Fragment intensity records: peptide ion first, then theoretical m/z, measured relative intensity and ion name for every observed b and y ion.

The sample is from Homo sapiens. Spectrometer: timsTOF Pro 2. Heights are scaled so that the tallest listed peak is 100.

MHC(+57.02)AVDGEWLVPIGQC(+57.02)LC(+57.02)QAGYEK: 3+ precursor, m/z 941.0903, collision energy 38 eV
269.107	39	b2
276.155	12	y2
429.137	8	b3
450.671	31	b8(2+)
496.240	24	y4
543.710	50	b9(2+)
564.744	15	y9(2+)
567.277	21	y5
599.243	14	b5
600.252	60	b10(2+)
628.774	25	y10(2+)
649.786	26	b11(2+)
695.336	14	y6
698.313	12	b12(2+)
713.826	14	y12(2+)
714.270	22	b6
754.855	22	b13(2+)
762.353	100	y13(2+)
771.291	11	b7
811.887	16	y14(2+)
855.367	18	y7
900.334	11	b8
968.451	16	y8
1025.990	27	y17(2+)
1086.413	16	b9
1128.481	14	y9
1163.515	26	b20(2+)
1199.497	22	b10
1256.540	20	y10
1273.558	17	b22(2+)
1298.566	26	b11
1313.561	31	y11
1395.618	11	b12
1426.645	16	y12
1523.698	27	y13

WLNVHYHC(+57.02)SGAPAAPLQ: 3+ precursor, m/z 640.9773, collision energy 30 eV
357.213	55	y3
414.214	63	b3
428.250	42	y4
513.282	49	b4
627.777	58	b10(2+)
650.341	24	b5
663.296	53	b11(2+)
711.822	58	b12(2+)
724.399	18	y8
747.341	76	b13(2+)
782.859	100	b14(2+)
811.381	66	y15(2+)
813.404	12	b6
950.463	11	b7
1110.494	32	b8
1197.526	12	b9
1325.584	19	b11

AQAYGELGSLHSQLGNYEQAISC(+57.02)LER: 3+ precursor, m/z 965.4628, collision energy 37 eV
577.276	39	y4
620.267	63	b6
664.308	41	y5
733.352	25	b7
777.392	46	y6
848.429	51	y7
884.420	53	y15(2+)
952.950	100	y16(2+)
959.950	60	b18(2+)
976.488	13	y8
1105.531	12	y9
1268.594	39	y10
1348.143	43	y24(2+)

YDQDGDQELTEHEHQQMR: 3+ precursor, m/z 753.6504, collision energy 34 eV
579.205	29	b5
598.267	58	y9(2+)
783.360	48	y12(2+)
828.378	58	y6
840.873	100	y13(2+)
869.384	45	y14(2+)
926.898	67	y15(2+)
990.927	69	y16(2+)
1048.440	43	y17(2+)

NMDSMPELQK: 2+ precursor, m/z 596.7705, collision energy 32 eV
388.255	40	y3
448.150	36	b4
517.298	34	y4
579.190	15	b5
614.351	100	y5
745.391	41	y6
832.423	13	y7
947.450	56	y8
1078.491	3	y9

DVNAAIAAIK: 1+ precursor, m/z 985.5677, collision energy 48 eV
329.146	66	b3
331.234	87	y3
402.271	30	y4
471.220	74	b5
515.355	73	y5
584.304	24	b6
586.392	100	y6
655.341	53	b7
726.378	53	b8
839.462	20	b9

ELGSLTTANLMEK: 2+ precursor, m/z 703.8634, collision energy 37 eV
243.134	46	b2
276.155	26	y2
300.155	63	b3
407.196	32	y3
520.280	66	y4
634.323	100	y5
705.360	72	y6
806.408	11	y7
887.447	44	b9
907.455	63	y8
1020.539	31	y9
1107.571	30	y10
1164.593	36	y11

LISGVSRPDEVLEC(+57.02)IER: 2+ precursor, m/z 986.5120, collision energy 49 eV
304.162	75	y2
417.246	63	y3
577.276	72	y4
706.319	38	y5
713.430	45	b7
925.510	54	b9
1054.553	24	b10
1259.594	100	y10

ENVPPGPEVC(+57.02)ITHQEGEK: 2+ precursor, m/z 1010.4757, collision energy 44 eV
590.278	49	y5
594.288	19	b6
727.337	62	y6
828.385	91	y7
1483.685	100	y13
1580.737	60	y14

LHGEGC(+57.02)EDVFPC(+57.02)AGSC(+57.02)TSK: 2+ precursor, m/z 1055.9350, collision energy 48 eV
308.172	66	b3
494.236	49	b5
654.266	35	b6
783.309	33	b7
898.336	100	b8
967.397	69	y9
997.404	97	b9
1144.473	53	b10
1213.534	53	y11

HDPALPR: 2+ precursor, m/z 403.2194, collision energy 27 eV
253.093	63	b2
272.172	48	y2
385.256	26	y3
456.293	38	y4
553.346	100	y5
668.373	55	y6